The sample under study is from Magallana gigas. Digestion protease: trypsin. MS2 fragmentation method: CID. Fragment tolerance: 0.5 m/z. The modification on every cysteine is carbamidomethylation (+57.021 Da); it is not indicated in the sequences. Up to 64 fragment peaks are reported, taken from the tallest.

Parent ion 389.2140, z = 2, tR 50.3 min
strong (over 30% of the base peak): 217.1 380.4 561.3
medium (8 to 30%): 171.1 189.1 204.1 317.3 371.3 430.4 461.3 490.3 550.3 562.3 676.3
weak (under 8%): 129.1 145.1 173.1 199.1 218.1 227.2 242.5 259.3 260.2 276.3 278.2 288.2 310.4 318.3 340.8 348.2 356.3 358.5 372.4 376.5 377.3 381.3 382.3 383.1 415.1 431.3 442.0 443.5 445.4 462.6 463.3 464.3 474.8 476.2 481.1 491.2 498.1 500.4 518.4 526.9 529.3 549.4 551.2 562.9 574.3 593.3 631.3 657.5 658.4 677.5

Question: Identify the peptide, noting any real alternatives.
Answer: TDMLLGK, probability 99%

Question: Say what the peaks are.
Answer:
y1-H2O 129.1
a2 189.1
b2-H2O 199.1
y2 204.1
b2 217.1
y3 317.3
b3 348.2
parent-H2O++ 380.4
y4 430.4
y4 isotope 431.3
b4 461.3
y5 561.3
y5 isotope 562.3
b5 574.3
b6 631.3
y6 676.3
y6 isotope 677.5

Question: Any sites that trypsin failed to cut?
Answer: No.

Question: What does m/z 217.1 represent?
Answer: The ion b2 accounts for m/z 217.1: the first 2 residues (TD), charge 1+.